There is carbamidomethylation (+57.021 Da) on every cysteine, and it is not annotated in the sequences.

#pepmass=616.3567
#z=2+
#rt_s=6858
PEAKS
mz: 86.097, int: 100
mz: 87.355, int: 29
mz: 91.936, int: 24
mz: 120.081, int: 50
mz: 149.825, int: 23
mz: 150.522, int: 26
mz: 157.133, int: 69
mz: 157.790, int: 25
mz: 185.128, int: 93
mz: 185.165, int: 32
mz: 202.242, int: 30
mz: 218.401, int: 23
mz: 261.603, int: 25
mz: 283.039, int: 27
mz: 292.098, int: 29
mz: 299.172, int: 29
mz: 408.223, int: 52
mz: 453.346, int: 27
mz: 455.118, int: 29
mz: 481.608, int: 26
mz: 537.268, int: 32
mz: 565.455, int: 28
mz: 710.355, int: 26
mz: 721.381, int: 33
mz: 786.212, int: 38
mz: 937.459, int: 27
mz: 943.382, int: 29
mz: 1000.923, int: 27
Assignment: ALVLNALENFK
Assignment confidence: probable, 90%
Molecular formula: C57H94N14O16; Calculated monoisotopic mass: 1230.6972 Da; Intensity explained: 45%; Bonds covered: 4 of 10; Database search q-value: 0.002; Observed mass: 1230.699 Da
Peak annotations: 86.10 = Imm-L/I, 120.08 = Imm-F, 157.13 = a2, 185.13 = b2, 299.17 = internal-LNA, 408.22 = y3, 537.27 = y4, 721.38 = y6

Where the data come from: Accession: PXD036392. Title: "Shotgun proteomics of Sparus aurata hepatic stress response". The sample was obtained from Sparus aurata. Recorded for this sample: material: liver; trial: overcrowding; time: 54 days. Digestion protease: trypsin. MS used: Q Exactive.